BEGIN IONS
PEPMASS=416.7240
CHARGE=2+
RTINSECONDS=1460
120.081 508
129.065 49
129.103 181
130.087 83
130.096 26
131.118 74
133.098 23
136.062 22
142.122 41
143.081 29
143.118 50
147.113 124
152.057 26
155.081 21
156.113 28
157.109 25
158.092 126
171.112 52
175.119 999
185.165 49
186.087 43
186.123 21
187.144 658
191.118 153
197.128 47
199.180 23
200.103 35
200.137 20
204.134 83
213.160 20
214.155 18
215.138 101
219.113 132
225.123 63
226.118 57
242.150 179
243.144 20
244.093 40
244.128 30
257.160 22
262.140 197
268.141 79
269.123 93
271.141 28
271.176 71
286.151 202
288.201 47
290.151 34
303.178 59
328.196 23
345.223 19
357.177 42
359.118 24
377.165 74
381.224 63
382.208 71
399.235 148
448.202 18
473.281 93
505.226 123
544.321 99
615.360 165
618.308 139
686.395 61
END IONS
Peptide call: TLLGADDK
Estimated confidence: almost certain, 99%
Calculated monoisotopic mass: 831.4338 Da
Share of listed intensity explained: 33%
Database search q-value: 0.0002
Taxon: Proteus mirabilis
Order taken from the database: T1-L2
Assignments: 187.144 -> a2+, 262.140 -> y2+, 129.103 -> y1-H2O+, 242.150 -> LGA internal, 618.308 -> y6+, 147.113 -> y1+, 505.226 -> y5+, 215.138 -> b2+, 130.087 -> y1-NH3+, 377.165 -> y3+, 197.128 -> b2-H2O+, 357.177 -> LGAD internal, 244.093 -> GAD internal, 244.128 -> y2-H2O+, 359.118 -> GADD internal, 448.202 -> y4+
Probably mixed in: FAAAGAAVR/2 at m/z 417.23, with 175.119 -> y1+, 219.113 -> b2+, 290.151 -> b3+, 345.223 -> y3+, 473.281 -> y5+, 544.321 -> y6+, 615.360 -> y7+, 686.395 -> y8+

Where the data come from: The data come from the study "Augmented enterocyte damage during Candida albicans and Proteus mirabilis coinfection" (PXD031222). Organisms in this study: Candida albicans and Proteus mirabilis HI4320. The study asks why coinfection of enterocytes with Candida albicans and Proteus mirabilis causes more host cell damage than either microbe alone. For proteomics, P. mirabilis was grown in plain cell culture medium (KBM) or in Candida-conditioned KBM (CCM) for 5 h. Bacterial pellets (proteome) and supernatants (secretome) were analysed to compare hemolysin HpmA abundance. Sample details: strain: HI4320; medium: KBM cell culture medium; treatment: none (unconditioned medium); time: 5 h. The enzyme used for digestion was trypsin. Instrument | Q Exactive HF.